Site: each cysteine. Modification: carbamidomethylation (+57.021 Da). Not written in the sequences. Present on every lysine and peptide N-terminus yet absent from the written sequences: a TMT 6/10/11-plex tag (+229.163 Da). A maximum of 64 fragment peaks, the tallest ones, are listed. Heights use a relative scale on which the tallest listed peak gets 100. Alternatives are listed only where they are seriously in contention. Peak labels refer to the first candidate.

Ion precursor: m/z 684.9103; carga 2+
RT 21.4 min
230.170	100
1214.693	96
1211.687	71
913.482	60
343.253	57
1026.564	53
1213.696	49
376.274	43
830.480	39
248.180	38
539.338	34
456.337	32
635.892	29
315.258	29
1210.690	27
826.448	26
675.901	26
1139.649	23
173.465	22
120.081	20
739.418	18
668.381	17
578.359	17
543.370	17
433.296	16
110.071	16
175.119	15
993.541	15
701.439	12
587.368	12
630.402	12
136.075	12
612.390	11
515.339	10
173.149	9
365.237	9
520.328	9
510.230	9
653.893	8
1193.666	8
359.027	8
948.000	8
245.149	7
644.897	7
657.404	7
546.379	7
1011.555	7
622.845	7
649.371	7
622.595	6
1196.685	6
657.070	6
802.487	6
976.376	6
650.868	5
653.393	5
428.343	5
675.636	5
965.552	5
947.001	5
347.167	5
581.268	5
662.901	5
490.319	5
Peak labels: immonium Y (136.075); whole tag (230.170); a1 (315.258); b1 (343.253); y1 (376.274); a2 (428.343); b2 (456.337); y2 (539.338); b3 (543.370); b4-H2O (612.390); b4 (630.402); y3 (668.381); precursor-H2O(2+) (675.901); b5 (701.439); y4 (739.418); a6 (802.487); y5 (826.448); b6 (830.480); y6 (913.482); a7 (965.552); b7 (993.541); y7 (1026.564)
Putative IDs:
* LLSSAEYK, probability 99%
Calculated monoisotopic mass: 1367.8066 Da
Precursor error: -0.4 ppm
From protein: Sugar phosphate transporter domain-containing protein (CTHT_0002730, G0RZF0)
Protein positions: 211-218
Species: Chaetomium thermophilum
Precursor neutral mass: 1367.806 Da
Order taken from the database: none

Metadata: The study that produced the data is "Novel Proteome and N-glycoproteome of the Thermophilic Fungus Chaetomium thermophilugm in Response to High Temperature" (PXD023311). Sample source (organism): Thermochaetoides thermophila. Sample details: strain: CGMCC 3.17990; material: mycelium; medium: CCM medium; time: 3 days growth; temperature: 30, 50 and 55 °C mixed in one TMT set; fraction: 10. Digestion enzyme: trypsin. Fragmentation: HCD; instrument: Q Exactive Plus.